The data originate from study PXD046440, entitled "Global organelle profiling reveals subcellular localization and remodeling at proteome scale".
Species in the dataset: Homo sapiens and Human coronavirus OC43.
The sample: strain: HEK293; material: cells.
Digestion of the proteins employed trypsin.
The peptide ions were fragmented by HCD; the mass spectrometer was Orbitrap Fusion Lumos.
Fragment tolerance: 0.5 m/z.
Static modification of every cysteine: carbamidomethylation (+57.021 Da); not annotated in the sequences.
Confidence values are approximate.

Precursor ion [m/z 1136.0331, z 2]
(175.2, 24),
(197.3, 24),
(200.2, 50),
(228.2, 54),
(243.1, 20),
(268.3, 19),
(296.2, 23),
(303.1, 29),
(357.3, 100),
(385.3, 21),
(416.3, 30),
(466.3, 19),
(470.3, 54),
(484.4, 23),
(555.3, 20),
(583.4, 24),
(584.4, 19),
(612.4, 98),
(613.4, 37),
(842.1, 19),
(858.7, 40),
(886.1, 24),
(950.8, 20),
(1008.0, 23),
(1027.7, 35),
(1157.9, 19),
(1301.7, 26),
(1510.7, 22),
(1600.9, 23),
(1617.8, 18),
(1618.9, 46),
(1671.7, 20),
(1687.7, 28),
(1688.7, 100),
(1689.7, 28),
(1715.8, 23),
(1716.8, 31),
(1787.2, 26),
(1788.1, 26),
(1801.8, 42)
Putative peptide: NIELICQEN[Deamidated]EGENDPVLQR (doubtful); else NIELICQ[Deamidated]ENEGENDPVLQR (doubtful); else NIELICQENEGEN[Deamidated]DPVLQR (doubtful)
Same sequence; the site is what is uncertain.
Protein's organism: Homo sapiens
Precursor neutral mass: 2270.052 Da
Peaks accounted for for the leading candidate:
(175.2, 24) y1,
(197.3, 24) none,
(200.2, 50) a2,
(228.2, 54) b2,
(243.1, 20) none,
(268.3, 19) none,
(296.2, 23) none,
(303.1, 29) y2,
(357.3, 100) b3,
(385.3, 21) none,
(416.3, 30) y3,
(466.3, 19) none,
(470.3, 54) b4,
(484.4, 23) none,
(555.3, 20) a5,
(583.4, 24) b5,
(584.4, 19) none,
(612.4, 98) y5,
(613.4, 37) y5 iso1,
(842.1, 19) none,
(858.7, 40) none,
(886.1, 24) none,
(950.8, 20) none,
(1008.0, 23) none,
(1027.7, 35) y9,
(1157.9, 19) none,
(1301.7, 26) b11,
(1510.7, 22) y13-H2O,
(1600.9, 23) none,
(1617.8, 18) none,
(1618.9, 46) none,
(1671.7, 20) y14-NH3,
(1687.7, 28) none,
(1688.7, 100) y14,
(1689.7, 28) y14 iso1,
(1715.8, 23) none,
(1716.8, 31) none,
(1787.2, 26) none,
(1788.1, 26) none,
(1801.8, 42) y15